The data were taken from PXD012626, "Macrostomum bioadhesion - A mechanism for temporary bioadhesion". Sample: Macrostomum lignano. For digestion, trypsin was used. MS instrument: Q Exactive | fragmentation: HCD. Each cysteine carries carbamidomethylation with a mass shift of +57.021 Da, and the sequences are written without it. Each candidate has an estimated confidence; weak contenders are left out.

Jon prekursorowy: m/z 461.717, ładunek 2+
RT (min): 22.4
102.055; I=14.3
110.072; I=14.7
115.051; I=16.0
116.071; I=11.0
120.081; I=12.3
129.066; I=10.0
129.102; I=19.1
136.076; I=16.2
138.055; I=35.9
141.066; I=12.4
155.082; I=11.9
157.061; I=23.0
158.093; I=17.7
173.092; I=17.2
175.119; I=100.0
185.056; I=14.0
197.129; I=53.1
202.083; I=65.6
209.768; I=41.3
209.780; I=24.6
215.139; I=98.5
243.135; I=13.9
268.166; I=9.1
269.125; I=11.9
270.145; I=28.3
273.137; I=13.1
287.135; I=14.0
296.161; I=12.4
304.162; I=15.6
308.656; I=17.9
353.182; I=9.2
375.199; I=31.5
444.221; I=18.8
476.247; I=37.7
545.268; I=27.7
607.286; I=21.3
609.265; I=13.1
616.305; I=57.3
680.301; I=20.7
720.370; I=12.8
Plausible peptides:
* ELAM[Oxidation]SAER - 99%
Molecular formula: C36H63N11O15S
Calculated mass: 921.4226 Da
Explained intensity: 45%
Bonds covered: 5 of 7
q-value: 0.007
Neutral mass: 921.419 Da
Residues the ladder does not order: E1-L2, M4-S5
Assignments: a1 102.055; y1-NH3 158.093; y1 175.119; a2 215.139; b2 243.135; y2-NH3 287.135; b3-H2O 296.161; y2 304.162; y3 375.199; y4-H2O 444.221; y5-CH4SO 545.268; y5 609.265; y6-CH4SO 616.305; y6 680.301